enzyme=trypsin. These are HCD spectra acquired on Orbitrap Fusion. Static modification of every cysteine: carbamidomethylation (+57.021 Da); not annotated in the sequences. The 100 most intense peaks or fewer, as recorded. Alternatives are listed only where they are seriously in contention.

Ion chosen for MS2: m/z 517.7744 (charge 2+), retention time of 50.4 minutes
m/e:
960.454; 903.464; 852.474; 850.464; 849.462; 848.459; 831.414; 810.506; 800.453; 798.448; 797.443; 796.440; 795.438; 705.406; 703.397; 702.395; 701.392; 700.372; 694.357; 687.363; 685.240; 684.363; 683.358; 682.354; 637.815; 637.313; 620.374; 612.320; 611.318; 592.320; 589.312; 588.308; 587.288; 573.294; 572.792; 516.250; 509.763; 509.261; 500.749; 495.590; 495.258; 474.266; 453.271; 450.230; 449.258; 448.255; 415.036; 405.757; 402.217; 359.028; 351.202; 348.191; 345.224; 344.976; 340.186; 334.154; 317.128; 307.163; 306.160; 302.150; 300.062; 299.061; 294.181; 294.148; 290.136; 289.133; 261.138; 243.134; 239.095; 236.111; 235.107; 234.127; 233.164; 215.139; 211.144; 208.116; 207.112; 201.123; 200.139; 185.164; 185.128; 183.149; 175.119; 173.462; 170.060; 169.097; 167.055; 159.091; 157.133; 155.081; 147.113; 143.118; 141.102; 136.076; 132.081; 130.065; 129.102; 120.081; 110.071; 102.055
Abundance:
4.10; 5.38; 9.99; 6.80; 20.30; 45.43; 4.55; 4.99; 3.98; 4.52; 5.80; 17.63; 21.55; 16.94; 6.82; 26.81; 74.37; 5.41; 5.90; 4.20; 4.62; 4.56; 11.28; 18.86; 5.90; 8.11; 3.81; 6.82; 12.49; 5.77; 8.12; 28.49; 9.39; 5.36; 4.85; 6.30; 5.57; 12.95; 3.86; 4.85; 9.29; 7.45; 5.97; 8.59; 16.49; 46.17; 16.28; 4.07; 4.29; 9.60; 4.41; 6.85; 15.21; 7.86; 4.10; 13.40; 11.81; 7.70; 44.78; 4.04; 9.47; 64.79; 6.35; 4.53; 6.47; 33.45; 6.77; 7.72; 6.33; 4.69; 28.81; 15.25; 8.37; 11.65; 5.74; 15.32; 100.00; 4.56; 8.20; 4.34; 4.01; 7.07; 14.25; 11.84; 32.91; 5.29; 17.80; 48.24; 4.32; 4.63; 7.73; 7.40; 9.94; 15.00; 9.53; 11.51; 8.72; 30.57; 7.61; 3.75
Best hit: WFLNEGIR
P(correct): 70%
Other contenders: WFLNEGLR (prob. 25%)
Neutral mass: 1033.534 Da
Fragment matches (top candidate): immonium E 102.055, immonium F 120.081, immonium W 159.091, y1 175.119, a2 306.160, a2 isotope 307.163, b2 334.154, y3 345.224, y6^2 351.202, y4 474.266, precursor-NH3^2 509.261, precursor-NH3^2 isotope 509.763, y5 588.308, y5 isotope 589.312, y6 701.392, y6 isotope 702.395, y6 2nd isotope 703.397, y7 848.459, y7 isotope 849.462, y7 2nd isotope 850.464